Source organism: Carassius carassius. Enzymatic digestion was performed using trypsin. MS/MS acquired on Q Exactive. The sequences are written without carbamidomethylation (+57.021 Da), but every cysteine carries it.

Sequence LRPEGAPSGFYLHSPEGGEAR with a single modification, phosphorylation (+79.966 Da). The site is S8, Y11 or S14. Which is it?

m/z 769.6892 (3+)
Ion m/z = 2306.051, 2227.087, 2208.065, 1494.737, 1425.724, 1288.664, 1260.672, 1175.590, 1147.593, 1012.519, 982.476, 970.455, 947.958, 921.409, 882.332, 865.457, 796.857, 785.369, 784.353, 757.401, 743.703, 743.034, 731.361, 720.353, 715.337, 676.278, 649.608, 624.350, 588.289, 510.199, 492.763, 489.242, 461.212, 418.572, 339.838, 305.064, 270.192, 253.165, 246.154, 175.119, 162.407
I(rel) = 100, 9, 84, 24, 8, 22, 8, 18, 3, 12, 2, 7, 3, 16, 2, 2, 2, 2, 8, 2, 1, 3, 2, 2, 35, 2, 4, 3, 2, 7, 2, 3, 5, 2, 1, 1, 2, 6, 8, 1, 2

Answer: S14 (LRPEGAPSGFYLHS[Phospho]PEGGEAR). b11 at 1175.590, b12 at 1288.664 and b13 at 1425.724 can be explained by S14 but not by Y11. Fits S14, not S8: b10 at 1012.519, b11 at 1175.590 and b12 at 1288.664.

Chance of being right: 99%
Labelled peaks:
175.119,y1
246.154,y2
253.165,b2-NH3
270.192,b2
305.064,int HS[Phospho]
461.212,y9-H3PO4++
489.242,y5
510.199,y9++
588.289,b11++
624.350,b6
715.337,y7
784.353,y8-H3PO4
796.857,b14++
865.457,b9
882.332,y8
921.409,y9-H3PO4
970.455,y19-H3PO4++
982.476,b19-H3PO4++
1012.519,b10
1147.593,a11
1175.590,b11
1260.672,a12
1288.664,b12
1425.724,b13
1494.737,b14-H3PO4